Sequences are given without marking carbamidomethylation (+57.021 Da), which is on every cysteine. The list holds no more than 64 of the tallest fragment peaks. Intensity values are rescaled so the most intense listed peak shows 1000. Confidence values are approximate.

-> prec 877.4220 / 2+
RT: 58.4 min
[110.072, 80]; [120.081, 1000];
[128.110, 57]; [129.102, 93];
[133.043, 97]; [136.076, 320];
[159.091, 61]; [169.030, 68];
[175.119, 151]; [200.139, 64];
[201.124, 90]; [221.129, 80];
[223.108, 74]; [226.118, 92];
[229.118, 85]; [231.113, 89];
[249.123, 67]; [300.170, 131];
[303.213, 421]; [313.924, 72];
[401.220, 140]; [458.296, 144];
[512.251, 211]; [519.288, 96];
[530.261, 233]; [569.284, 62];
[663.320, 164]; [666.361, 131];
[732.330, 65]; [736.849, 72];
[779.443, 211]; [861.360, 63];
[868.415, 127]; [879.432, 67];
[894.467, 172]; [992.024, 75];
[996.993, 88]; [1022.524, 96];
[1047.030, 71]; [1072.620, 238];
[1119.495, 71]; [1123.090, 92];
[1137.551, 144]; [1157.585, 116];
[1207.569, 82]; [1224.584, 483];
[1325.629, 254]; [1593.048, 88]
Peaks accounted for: y1 +R 175.119, y2 +K 303.213, y4 +TD 519.288, y5 +F 666.361, y6 +L 779.443, y7 +D 894.467, y8 +Q 1022.524, y9 +D 1137.551, y9²⁺ 569.284, y10 +S 1224.584, y11 +T 1325.629, y11²⁺ 663.320, y12²⁺ +F 736.849, b5 530.261, y10-NH3 1207.569, b5-H2O 512.251, prec-H2O²⁺ 868.415, int. DL-CO 201.124, int. FT-CO 221.129, int. DL 229.118, int. FT-H2O 231.113, int. FT 249.123, imm(F) 120.081
Call: [Gln->pyro-Glu]-QGLFTSDQDLFTDKR, probability 99%
Calculated monoisotopic mass: 1752.8319 Da | Mass error: -1.4 ppm | Explained intensity: 64% | Bonds covered: 11 of 14 | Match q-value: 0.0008 | Observed mass: 1752.829 Da | Stretches of unproven order: Q1-L3, T12-D13

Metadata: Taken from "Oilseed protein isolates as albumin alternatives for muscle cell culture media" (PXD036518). Peptides were generated by digestion with trypsin. Instrument: Orbitrap Exploris 480, HCD.